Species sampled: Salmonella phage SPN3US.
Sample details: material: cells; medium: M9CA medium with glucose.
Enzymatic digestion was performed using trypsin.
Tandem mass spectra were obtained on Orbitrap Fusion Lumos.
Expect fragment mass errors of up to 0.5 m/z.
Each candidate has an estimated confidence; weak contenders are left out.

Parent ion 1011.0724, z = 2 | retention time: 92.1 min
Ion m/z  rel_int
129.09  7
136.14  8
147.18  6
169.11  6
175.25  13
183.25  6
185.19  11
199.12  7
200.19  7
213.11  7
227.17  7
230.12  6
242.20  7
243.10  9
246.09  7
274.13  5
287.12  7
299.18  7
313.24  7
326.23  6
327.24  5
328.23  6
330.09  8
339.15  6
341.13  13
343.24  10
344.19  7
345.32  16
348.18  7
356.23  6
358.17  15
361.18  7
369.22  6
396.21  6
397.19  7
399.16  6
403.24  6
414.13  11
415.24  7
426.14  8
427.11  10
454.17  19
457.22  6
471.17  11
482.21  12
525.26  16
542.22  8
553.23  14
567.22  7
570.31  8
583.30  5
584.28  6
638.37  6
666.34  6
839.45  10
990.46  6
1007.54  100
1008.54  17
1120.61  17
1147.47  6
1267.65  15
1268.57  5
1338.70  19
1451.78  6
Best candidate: LVDNGAIAFIPAPFLHAVR
How sure: 99%
Other possibilities: nothing close
Modified residues: none
Molecular formula: C96H149N25O23
Error: +2.2 ppm
Explained intensity: 50%
Bonds covered: 10 of 18
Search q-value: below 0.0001
Measured neutral mass: 2020.130 Da
Residues whose order the peaks leave open: L1-V2, D3-A6, P11-A12, P13-H16
Interpreted peaks: y1 at 175.25; y2 at 274.13; y3 at 345.32; y7 at 839.45; y9 at 1007.54; y10 at 1120.61; y11 at 1267.65; y12 at 1338.70; y13 at 1451.78; b2 at 213.11; b6 at 570.31; y9-NH3 at 990.46; b6-NH3 at 553.23; b7-NH3 at 666.34; a2 at 185.19; a4 at 414.13; a5 at 471.17; a6 at 542.22; y4 or b5-NH3 at 482.21; y9+i at 1008.54; y11+i at 1268.57